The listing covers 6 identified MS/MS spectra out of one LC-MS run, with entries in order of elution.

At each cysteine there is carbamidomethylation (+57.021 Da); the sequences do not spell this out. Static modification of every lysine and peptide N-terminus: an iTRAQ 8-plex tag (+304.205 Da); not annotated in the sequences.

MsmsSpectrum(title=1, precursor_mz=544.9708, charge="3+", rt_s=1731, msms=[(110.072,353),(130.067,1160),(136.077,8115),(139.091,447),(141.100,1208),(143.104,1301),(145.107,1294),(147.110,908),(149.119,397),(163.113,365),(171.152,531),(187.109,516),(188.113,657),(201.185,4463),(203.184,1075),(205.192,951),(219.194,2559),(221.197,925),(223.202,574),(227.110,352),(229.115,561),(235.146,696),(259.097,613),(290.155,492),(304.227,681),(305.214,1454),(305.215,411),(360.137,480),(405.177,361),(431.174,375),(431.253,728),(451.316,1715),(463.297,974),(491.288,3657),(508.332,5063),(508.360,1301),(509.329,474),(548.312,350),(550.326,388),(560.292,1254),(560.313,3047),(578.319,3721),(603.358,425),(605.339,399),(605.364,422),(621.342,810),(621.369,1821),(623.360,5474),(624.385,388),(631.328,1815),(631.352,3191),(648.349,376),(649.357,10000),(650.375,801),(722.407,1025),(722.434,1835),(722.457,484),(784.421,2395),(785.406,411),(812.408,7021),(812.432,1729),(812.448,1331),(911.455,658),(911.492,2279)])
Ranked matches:
1. WSAYVVDGK (prob. 99%)
Peak identities: imm Y = 136.077 | whole tag = 305.214 | y1 = 451.316 | a1 = 463.297 | b1 = 491.288 | y2 = 508.332 | a2 = 550.326 | b2-H2O = 560.313 | b2 = 578.319 | y3-H2O = 605.364 | a3 = 621.369 | y3 = 623.360 | b3-H2O = 631.352 | b3 = 649.357 | y4 = 722.434 | a4 = 784.421 | b4 = 812.432 | b5 = 911.492

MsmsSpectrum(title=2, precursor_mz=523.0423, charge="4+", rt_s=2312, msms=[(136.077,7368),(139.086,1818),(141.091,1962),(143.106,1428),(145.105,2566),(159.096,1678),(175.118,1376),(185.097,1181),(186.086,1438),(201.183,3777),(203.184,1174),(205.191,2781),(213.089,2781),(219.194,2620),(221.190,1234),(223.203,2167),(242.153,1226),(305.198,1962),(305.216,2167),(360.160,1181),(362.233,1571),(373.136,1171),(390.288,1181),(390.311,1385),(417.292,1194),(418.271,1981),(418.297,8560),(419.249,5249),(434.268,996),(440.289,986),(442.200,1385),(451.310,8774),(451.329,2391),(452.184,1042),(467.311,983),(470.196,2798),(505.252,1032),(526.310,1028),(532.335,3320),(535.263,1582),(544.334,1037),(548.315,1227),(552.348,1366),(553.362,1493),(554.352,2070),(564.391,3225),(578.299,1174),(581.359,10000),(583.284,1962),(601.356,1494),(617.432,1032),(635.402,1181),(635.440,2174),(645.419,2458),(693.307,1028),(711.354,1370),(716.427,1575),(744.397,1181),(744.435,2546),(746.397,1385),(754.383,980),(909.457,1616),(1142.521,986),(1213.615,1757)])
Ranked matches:
1. LYYPDEGALQALK (prob. 99%)
Species: Arachis hypogaea
Peak identities: imm Y = 136.077 | whole tag = 305.216 | DEGA internal = 373.136 | b1 = 418.297 | y1 = 451.310 | a2 = 553.362 | y2 = 564.391 | b2 = 581.359 | y3-H2O = 617.432 | y3 = 635.440 | a3 = 716.427 | b3 = 744.435 | y11-NH3++ = 746.397 | b8 = 1213.615

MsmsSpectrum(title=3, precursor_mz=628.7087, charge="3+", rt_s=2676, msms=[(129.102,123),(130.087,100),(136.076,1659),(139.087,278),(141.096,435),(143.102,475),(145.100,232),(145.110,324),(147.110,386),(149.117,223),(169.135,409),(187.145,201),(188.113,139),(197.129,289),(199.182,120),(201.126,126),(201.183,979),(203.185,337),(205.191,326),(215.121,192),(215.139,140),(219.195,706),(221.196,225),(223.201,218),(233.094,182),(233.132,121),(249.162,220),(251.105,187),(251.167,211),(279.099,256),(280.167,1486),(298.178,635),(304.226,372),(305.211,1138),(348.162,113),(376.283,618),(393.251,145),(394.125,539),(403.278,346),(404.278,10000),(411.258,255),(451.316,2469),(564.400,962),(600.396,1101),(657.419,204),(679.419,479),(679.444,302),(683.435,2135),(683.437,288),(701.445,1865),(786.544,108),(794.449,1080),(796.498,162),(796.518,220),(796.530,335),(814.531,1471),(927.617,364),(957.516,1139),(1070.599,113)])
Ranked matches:
1. VPVTLIYDDIK (prob. 99%)
Peak identities: imm Y = 136.076 | PV-CO internal = 169.135 | TL-CO internal = 187.145 | PV internal = 197.129 | TL internal = 215.139 | whole tag = 305.211 | a1 = 376.283 | YDD internal = 394.125 | b1 = 404.278 | PVTL internal = 411.258 | y1 = 451.316 | y2 = 564.400 | b3 = 600.396 | y3 = 679.419 | b4-H2O = 683.437 | b4 = 701.445 | y4 = 794.449 | b5-H2O = 796.518 | b5 = 814.531 | b6 = 927.617 | y5 = 957.516 | y6 = 1070.599

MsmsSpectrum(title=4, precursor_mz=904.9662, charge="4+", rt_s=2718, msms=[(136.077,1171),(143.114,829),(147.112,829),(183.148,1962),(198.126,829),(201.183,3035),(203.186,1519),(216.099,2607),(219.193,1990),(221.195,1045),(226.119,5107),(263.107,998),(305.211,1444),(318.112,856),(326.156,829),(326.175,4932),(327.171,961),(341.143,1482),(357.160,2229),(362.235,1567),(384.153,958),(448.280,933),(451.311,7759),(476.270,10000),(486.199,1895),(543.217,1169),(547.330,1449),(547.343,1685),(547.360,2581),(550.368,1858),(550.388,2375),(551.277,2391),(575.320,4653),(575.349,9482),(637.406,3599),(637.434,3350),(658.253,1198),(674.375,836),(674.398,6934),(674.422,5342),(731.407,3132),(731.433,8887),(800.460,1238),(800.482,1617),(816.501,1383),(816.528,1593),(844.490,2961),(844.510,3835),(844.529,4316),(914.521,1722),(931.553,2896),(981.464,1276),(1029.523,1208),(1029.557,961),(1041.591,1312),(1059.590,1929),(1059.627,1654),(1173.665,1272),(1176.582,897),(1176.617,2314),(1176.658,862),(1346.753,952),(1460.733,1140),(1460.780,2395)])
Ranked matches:
1. GNVVGLSQNTGEPIDPQMEGIFDNYSVK (prob. 99%)
Species: Arachis hypogaea
Peak identities: imm Y = 136.077 | PQ-CO internal = 198.126 | SQ internal = 216.099 | PQ internal = 226.119 | whole tag = 305.211 | MEG internal = 318.112 | PQM internal = 357.160 | b1 = 362.235 | a2 = 448.280 | y1 = 451.311 | b2 = 476.270 | PQME internal = 486.199 | a3 = 547.343 | y2 = 550.388 | b3 = 575.349 | y3 = 637.406 | b4 = 674.422 | b5 = 731.433 | y4 = 800.482 | a6 = 816.528 | b6 = 844.510 | y5 = 914.521 | b7 = 931.553 | y6 = 1029.557 | b8-H2O = 1041.591 | b8 = 1059.627 | b9 = 1173.665 | y7 = 1176.617 | y9 = 1346.753 | b12 = 1460.780

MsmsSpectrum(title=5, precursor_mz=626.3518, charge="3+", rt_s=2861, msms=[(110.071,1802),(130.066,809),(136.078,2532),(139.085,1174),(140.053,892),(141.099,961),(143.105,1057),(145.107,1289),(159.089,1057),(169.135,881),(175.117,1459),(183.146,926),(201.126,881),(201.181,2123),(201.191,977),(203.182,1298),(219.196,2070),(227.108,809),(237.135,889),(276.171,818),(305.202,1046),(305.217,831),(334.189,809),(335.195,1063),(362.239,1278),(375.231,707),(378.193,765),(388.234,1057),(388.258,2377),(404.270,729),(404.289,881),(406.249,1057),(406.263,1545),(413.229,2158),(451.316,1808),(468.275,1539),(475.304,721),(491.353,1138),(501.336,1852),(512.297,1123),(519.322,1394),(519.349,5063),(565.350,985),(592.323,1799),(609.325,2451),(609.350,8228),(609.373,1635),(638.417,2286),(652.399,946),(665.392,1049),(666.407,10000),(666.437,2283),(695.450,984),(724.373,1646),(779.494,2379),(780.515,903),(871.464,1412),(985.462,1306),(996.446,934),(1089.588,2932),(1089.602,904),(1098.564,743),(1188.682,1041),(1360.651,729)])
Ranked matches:
1. TLFIINFDPVHTR (prob. 99%)
Peak identities: imm H = 110.071 | y1 = 175.117 | VH internal = 237.135 | y2 = 276.171 | PVH internal = 334.189 | b1 = 406.263 | y3 = 413.229 | a2 = 491.353 | b2-H2O = 501.336 | y4 = 512.297 | b2 = 519.349 | y5-NH3 = 592.323 | y5 = 609.350 | a3 = 638.417 | b3 = 666.407 | y6 = 724.373 | b4 = 779.494 | y7 = 871.464 | y9 = 1098.564

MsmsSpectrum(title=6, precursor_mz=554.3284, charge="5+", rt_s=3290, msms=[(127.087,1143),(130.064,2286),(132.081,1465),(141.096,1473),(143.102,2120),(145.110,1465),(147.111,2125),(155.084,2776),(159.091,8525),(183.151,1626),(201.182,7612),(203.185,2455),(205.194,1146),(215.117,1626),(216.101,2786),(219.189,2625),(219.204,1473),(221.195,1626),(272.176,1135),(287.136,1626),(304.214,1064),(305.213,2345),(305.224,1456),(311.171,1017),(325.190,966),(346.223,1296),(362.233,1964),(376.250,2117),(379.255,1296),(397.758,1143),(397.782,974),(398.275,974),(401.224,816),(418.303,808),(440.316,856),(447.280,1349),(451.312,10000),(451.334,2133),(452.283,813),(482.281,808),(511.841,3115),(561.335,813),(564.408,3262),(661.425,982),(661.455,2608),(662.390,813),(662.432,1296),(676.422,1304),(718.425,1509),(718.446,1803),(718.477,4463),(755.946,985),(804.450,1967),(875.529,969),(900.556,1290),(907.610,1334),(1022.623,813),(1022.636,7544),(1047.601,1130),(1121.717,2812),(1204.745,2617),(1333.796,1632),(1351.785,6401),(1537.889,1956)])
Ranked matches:
1. GKLDVTEWLTNALGPLK (prob. 99%)
Peak identities: imm W = 159.091 | TNA internal = 287.136 | whole tag = 305.213 | b1 = 362.233 | y1 = 451.312 | y2 = 564.408 | y3 = 661.455 | y4 = 718.477 | b3 = 907.610 | b4 = 1022.636 | b5 = 1121.717 | b6-H2O = 1204.745 | b7-H2O = 1333.796 | b7 = 1351.785 | b8 = 1537.889

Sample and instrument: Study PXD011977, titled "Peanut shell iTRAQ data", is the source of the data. Organism: Arachis hypogaea. Sample conditions: run type: fraction series; material: shell; extract: high-pH reversed-phase peptide fraction; itraq channels: mixed treatment conditions. The digest was prepared with trypsin. The instrument in this experiment was TripleTOF 5600.